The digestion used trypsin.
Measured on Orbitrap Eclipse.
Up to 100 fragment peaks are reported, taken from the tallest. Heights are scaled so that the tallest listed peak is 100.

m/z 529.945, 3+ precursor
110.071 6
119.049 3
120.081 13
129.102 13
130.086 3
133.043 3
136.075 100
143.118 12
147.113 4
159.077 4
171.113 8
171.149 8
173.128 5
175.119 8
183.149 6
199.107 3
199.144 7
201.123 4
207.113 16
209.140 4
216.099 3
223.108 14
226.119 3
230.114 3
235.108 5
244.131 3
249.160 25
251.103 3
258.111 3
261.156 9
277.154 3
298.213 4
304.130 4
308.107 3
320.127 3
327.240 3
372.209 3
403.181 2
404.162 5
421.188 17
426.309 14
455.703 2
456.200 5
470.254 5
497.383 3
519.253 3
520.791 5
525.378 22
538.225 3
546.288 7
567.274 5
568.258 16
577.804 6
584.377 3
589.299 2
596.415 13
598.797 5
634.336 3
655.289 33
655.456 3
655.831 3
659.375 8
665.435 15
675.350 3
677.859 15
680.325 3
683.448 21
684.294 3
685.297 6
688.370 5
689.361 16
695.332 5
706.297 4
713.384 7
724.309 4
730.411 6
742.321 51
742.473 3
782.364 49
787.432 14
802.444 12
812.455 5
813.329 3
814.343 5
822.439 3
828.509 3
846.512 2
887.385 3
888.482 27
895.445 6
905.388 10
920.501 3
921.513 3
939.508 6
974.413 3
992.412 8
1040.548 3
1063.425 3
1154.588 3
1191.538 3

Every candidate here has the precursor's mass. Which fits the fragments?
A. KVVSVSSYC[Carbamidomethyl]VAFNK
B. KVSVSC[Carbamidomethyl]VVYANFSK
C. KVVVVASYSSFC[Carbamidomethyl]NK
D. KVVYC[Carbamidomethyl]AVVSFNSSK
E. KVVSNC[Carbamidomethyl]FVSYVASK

Option C. b and y ions with a match: 3 for A, 1 for B, 14 for C, 3 for D and 2 for E.

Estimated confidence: 0.99
Fragment annotation: 120.081: F immonium; 129.102: y1-H2O; 130.086: y1-NH3; 133.043: C(cam) immonium; 136.075: Y immonium; 143.118: int. VA-CO; 147.113: y1; 159.077: int. AS; 171.113: int. VA; 171.149: int. VV-CO; 199.144: int. VV; 223.108: int. SY-CO; 244.131: y2-NH3; 251.103: int. SY; 261.156: y2; 298.213: int. VVV; 308.107: int. FC[Carbamidomethyl]; 327.240: b3; 404.162: y3-NH3; 421.188: y3; 426.309: b4; 497.383: a5; 525.378: b5; 568.258: y4; 596.415: b6; 655.289: y5; 655.456: a7; 655.831: b12-NH3++; 665.435: b7-H2O; 683.448: b7; 724.309: y6-H2O; 742.321: y6; 828.509: b8-H2O; 846.512: b8; 905.388: y7; 974.413: y8-H2O; 992.412: y8
Likely also present: YASINTHLGIEQSR, charge 3, m/z 530.27; its peaks: 175.119: y1; 235.108: b2; 519.253: y4; 689.361: y6; 802.444: y7; 939.508: y8; 1040.548: y9; 1154.588: y10